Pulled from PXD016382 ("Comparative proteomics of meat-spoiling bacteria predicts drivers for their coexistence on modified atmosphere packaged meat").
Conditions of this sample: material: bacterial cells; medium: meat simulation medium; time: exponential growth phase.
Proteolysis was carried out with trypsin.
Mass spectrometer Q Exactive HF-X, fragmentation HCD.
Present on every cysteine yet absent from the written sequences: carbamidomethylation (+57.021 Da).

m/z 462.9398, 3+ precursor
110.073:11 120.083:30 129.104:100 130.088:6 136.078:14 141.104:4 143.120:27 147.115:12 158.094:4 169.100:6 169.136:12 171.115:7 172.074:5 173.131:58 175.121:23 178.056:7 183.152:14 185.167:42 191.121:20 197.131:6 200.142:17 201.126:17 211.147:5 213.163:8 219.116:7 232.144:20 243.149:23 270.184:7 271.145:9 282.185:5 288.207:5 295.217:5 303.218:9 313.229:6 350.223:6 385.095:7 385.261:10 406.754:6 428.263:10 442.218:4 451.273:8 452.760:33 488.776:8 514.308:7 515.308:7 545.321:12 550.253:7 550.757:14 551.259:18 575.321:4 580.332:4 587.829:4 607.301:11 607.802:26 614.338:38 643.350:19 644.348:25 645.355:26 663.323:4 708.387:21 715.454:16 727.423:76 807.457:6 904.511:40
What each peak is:
y1 +R 175.121
y2 +K 303.218
y5 +YGG 580.332
y7 +GA 708.387
y8 +V 807.457
y9 +P 904.511
y9++ 452.760
y13++ 587.829
b2 +VI 213.163
b3 +G 270.184
y1-NH3 158.094
a2 185.167
int(GGG) 172.074
int(GGK) 243.149
int(GGGV) 271.145
imm(Y) 136.078
Peptide call: VIGGGVPVGAYGGKR
Estimated confidence: high, 99%
Alternative assignments: none
Calculated mass: 1385.7779 Da | Matched intensity: 24% | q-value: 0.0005 | Protein match: Glutamate-1-semialdehyde 2,1-aminomutase (hemL, A0AAW8RCU7) | Position in protein: 269-283 | Species: Carnobacterium divergens | Measured neutral mass: 1385.798 Da | Order not shown by the fragments: V1-I2, G4-V6, G9-A10, Y11-G13
Probable co-eluting peptide: AKLYYLR, 2+, precursor 463.78. Ions: b2 200.142, y2 288.207, b3 313.229, y3 451.273, y4 614.338, y5 727.423